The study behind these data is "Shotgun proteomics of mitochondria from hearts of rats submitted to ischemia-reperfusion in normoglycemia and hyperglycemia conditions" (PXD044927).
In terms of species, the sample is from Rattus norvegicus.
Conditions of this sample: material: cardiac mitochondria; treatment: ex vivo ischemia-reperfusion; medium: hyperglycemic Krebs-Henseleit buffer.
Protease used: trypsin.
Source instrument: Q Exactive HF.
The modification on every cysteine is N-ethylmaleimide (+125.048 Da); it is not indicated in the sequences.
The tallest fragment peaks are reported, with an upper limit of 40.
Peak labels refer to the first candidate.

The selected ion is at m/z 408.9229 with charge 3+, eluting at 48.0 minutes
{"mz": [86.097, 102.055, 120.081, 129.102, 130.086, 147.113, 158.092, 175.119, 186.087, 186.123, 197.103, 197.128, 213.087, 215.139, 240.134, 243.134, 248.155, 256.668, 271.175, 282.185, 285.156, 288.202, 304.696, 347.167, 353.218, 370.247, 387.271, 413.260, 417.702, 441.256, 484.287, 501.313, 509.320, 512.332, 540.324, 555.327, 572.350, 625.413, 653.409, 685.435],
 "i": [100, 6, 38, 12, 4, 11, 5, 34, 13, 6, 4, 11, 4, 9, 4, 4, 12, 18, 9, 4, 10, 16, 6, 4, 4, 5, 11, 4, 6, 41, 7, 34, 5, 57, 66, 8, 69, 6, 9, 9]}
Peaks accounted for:
- 175.12: y1
- 288.20: y2
- 387.27: y3
- 501.31: y4
- 572.35: y5
- 685.44: y6
- 441.26: b4
- 540.32: b5
- 653.41: b6
- 158.09: y1-NH3
- 271.18: y2-NH3
- 370.25: y3-NH3
- 484.29: y4-NH3
- 555.33: y5-NH3
- 197.10: b2-NH3
- 413.26: a4
- 512.33: a5
- 625.41: a6
- 186.09: int AN
- 285.16: int ANV
- 86.10: imm(L/I)
ID: GRLNVLANVIR (confidence 99%)
Chemical formula: C53H97N19O14 | Calculated monoisotopic mass: 1223.7462 Da | Precursor error: +0.5 ppm | Bond coverage: 7 of 10 | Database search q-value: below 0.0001 | Neutral mass: 1223.747 Da